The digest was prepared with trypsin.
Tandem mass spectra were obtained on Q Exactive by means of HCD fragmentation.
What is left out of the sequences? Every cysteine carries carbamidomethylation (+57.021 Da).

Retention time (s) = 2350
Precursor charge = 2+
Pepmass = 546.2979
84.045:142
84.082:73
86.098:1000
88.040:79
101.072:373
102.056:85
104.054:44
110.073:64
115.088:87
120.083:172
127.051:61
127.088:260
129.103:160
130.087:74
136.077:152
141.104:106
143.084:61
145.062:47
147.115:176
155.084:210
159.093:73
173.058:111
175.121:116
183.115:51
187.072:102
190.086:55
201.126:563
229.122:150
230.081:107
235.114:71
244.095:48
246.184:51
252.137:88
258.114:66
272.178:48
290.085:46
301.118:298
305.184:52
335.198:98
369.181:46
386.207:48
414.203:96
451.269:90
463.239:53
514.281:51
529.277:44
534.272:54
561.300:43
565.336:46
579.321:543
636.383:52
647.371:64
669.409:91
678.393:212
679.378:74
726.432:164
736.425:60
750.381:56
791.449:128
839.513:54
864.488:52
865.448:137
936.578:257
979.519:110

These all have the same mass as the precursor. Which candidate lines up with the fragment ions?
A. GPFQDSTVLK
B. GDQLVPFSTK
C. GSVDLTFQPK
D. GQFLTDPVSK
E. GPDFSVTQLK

(B)

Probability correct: 99%
Ions assigned: 84.045 (imm. Q-NH3) | 84.082 (imm. K-NH3) | 86.098 (imm. L/I) | 88.040 (imm. D) | 101.072 (imm. Q) | 120.083 (imm. F) | 129.103 (y1-H2O) | 130.087 (y1-NH3) | 145.062 (a2) | 147.115 (y1) | 173.058 (b2) | 301.118 (b3) | 335.198 (y3) | 386.207 (a4) | 414.203 (b4) | 451.269 (y8-H2O++) | 579.321 (y5) | 678.393 (y6)